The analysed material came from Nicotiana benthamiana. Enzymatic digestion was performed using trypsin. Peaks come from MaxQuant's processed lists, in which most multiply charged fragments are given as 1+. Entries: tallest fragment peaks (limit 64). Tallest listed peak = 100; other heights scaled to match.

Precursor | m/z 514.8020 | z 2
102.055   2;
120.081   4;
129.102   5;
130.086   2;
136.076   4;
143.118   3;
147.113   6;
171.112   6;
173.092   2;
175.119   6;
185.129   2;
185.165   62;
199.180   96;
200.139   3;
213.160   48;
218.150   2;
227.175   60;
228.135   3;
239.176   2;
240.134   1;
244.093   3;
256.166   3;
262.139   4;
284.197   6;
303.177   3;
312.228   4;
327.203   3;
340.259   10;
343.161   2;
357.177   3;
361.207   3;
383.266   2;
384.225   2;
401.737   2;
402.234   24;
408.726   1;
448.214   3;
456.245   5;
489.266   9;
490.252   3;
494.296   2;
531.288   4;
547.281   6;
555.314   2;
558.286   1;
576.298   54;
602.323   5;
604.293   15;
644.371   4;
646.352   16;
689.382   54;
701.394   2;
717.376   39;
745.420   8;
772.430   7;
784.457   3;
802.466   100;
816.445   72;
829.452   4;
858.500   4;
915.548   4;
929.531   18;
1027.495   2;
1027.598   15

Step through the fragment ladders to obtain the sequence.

From precursor m/z 514.8020 and charge 2+, the neutral mass comes to 1027.589 Da.

Reading the y ions from the C-terminus, with water plus a proton (19.018) as the start:
y1 147.113: +128.095 = K
y2 262.139: +115.026 = D
y3 361.207: +99.068 = V
y4 490.252: +129.045 = E
y5 604.293: +114.041 = N
y6 717.376: +113.083 = L/I
y7 816.445: +99.069 = V
y8 929.531: +113.086 = L/I
Spacing between the final y ion and MH+: 99.07 = V

b series, N-terminal residue first, counted from a proton (1.007):
b2 213.160: +212.153 = perhaps L/I + V (order unknown)
b3 312.228: +99.068 = V

VLVLNEVDK matches; calculated mass 1027.591 Da. These steps cannot tell L from I.

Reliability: confident, 99%
Peaks accounted for:
- Imm-E, 102.06
- y1-H2O, 129.10
- y1-NH3, 130.09
- y1, 147.11
- a2, 185.17
- b2, 213.16
- y2, 262.14
- b3, 312.23
- internal-VLN, 327.20
- internal-NEV, 343.16
- internal-LNE, 357.18
- y3, 361.21
- y7++, 408.73
- internal-VLNE, 456.25
- y4, 490.25
- y5, 604.29
- y6, 717.38
- y7, 816.45
- y8, 929.53